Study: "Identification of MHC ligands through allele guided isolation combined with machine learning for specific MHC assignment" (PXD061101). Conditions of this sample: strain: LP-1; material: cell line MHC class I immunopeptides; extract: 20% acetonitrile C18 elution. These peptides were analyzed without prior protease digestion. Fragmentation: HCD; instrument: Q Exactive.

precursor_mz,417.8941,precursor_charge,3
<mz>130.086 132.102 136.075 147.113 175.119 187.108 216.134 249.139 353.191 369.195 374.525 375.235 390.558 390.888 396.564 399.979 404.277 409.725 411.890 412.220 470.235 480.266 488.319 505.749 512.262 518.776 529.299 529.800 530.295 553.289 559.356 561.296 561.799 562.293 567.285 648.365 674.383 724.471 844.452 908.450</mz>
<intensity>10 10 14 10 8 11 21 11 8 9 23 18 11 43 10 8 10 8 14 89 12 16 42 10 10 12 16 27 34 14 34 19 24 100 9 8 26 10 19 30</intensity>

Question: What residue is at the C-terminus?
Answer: Leucine or isoleucine, symbol L/I.

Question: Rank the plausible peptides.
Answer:
1. KSKSM[+15.9949]DAIRSL - 99%

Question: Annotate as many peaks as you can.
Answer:
y1	132.102
b2	216.134
y3	375.235
precursor-CH4SO^3	396.564
precursor-H2O^3	411.890
precursor-NH3^3	412.220
y4	488.319
y9^2	518.776
y10-CH4SO^2	530.295
y10-H2O^2	553.289
y5	559.356
y10^2	562.293
y6	674.383
y8-CH4SO	844.452
y8	908.450

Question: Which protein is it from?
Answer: ATP-dependent RNA helicase DDX50 (DDX50, Q9BQ39), residues 524 to 534.